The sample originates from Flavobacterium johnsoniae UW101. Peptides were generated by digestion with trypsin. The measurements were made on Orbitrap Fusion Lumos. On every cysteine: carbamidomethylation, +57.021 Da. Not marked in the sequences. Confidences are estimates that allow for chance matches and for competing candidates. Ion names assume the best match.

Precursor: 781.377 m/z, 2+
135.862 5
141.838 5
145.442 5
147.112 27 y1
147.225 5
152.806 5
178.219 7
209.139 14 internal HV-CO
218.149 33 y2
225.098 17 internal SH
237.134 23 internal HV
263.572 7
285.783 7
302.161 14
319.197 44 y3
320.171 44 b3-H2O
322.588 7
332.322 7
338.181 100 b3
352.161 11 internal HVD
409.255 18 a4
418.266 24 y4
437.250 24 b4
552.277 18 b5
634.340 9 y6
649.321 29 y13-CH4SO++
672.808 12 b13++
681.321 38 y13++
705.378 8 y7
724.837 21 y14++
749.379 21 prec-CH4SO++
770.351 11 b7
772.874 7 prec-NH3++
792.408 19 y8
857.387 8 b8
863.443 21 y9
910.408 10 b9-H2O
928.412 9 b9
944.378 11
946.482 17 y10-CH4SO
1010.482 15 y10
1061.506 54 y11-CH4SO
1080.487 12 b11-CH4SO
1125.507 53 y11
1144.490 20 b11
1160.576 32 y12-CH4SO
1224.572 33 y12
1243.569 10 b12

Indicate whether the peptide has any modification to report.
Yes, this peptide has oxidation on M6.

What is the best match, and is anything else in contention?
LSHVDM[Oxidation]ASASEVTAK - 99%